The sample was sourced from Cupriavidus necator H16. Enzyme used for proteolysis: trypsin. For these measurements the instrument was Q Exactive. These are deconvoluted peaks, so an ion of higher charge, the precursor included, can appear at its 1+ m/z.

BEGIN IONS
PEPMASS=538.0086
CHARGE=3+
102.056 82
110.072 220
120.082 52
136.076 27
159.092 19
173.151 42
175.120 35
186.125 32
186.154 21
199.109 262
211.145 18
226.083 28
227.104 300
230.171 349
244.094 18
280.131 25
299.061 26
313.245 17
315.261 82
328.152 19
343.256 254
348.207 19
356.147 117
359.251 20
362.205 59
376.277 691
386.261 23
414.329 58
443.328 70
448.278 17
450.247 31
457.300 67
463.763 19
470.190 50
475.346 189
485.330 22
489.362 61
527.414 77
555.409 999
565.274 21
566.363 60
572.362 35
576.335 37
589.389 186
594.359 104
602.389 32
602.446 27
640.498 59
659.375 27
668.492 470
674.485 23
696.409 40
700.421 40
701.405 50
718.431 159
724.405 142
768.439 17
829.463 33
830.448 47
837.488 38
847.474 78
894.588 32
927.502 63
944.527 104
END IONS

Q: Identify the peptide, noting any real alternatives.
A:
#1 (tmt)-LVLIPEENVK(tmt) [confident, 99%]

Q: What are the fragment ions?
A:
- b3, 555.409
- y1, 376.277
- b4, 668.492
- intact tag, 230.171
- internal-PE, 227.104
- internal-PE-CO, 199.109
- b1, 343.256
- y2, 475.346
- y3, 589.389
- y4, 718.431
- internal-PEE, 356.147
- y6, 944.527
- immonium E, 102.056
- a1, 315.261
- y5, 847.474
- a3, 527.414
- y6-NH3, 927.502
- a4, 640.498
- a2, 414.329
- internal-PEEN, 470.190
- y4-NH3, 701.405
- y5-NH3, 830.448
- y4-H2O, 700.421
- y3-NH3, 572.362
- y5-H2O, 829.463
- b6, 894.588
- internal-EN-H2O, 226.083
- y1-NH3, 359.251
- y6-H2O++, 463.763
- internal-IP, 211.145
- internal-EN, 244.094